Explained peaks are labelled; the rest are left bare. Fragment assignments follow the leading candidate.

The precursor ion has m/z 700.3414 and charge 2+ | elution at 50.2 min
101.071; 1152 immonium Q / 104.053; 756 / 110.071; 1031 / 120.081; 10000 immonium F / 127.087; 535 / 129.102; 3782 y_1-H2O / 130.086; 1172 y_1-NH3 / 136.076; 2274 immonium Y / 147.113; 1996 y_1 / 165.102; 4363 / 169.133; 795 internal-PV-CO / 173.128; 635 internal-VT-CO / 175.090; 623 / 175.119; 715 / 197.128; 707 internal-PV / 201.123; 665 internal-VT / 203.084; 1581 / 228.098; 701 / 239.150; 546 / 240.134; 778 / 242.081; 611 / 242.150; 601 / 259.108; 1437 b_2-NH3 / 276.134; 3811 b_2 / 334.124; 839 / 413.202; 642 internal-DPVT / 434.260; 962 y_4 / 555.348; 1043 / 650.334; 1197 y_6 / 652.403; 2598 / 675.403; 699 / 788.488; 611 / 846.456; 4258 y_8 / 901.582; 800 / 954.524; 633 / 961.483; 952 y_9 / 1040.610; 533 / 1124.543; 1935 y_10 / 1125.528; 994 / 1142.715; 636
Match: FQYDPVTDSSIK
Assignment confidence: 99%
Lower-ranked matches: none in contention
Modifications: none
Calculated monoisotopic mass: 1398.6667 Da
Precursor error: +1.1 ppm
Share of listed intensity explained: 63%
Bonds covered: 6 of 11
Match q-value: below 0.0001
Protein match: Ubiquitin carboxyl-terminal hydrolase 7 (Usp7, Q9VYQ8)
Residues: 436-447
Order not fixed by the main ion series: F1-Q2, P5-V6, T7-D8, S9-I11

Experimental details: Sampled organism(s): Drosophila melanogaster. Protease for the digest: trypsin. The peptide ions were fragmented by HCD; the mass spectrometer was Q Exactive.